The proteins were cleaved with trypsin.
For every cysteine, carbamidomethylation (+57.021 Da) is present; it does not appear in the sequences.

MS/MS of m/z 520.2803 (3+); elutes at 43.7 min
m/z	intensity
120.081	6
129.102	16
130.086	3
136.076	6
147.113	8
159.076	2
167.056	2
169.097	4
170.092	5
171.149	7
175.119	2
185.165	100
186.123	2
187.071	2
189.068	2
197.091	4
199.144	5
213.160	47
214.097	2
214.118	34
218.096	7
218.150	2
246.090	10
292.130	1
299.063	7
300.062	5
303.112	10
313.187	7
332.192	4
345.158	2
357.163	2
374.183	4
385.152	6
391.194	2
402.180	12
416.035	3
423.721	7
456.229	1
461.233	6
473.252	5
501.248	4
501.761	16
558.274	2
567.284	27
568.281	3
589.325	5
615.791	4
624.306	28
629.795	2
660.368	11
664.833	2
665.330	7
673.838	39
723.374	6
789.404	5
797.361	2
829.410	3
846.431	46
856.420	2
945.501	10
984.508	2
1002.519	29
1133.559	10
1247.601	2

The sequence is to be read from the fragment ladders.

The precursor has m/z 520.2803 and charge 3+, which gives a neutral mass of 1557.819 Da.

y series | from C-terminus | start H2O + H+ (19.018):
y1 147.113: +128.095 = K
y2 218.150: +71.037 = A
y3 332.192: +114.042 = N
y4 461.233: +129.041 = E
y5 589.325: +128.092 = K
y6 660.368: +71.043 = A
y7 789.404: +129.036 = E
y8 846.431: +57.027 = G
y9 945.501: +99.070 = V
y10 1002.519: +57.018 = G
y11 1133.559: +131.040 = M
y12 1247.601: +114.042 = N
Last y ion to MH+: 311.23 = a gap, not read here

These steps get as far as [311.23]NMGVGEAKENAK, leaving the gaps open.

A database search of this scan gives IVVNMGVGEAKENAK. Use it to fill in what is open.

The gap of 311.23 is IVV, calculated 311.221.
Whole peptide: calculated 1557.818 Da, measured 1557.819.

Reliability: confident, 99%
Marked peaks: 129.102: y1-H2O, 130.086: y1-NH3, 147.113: y1, 159.076: internal GE-CO, 171.149: internal VV-CO, 185.165: a2, 186.123: internal VN-CO, 187.071: internal GE, 189.068: internal MG, 199.144: internal VV, 213.160: b2, 214.118: internal VN, 218.096: internal NM-CO, 218.150: y2, 246.090: internal NM, 303.112: internal NMG, 313.187: internal VVN, 332.192: y3, 345.158: internal VNM, 402.180: internal VNMG, 423.721: y8(2+), 461.233: y4, 473.252: y9(2+), 501.761: y10(2+), 558.274: y11-H2O(2+), 567.284: y11(2+), 589.325: y5, 615.791: y12-NH3(2+), 624.306: y12(2+), 660.368: y6, 664.833: y13-H2O(2+), 665.330: y13-NH3(2+), 673.838: y13(2+), 723.374: y14(2+), 789.404: y7, 829.410: y8-NH3, 846.431: y8, 945.501: y9, 984.508: y10-H2O, 1002.519: y10, 1133.559: y11, 1247.601: y12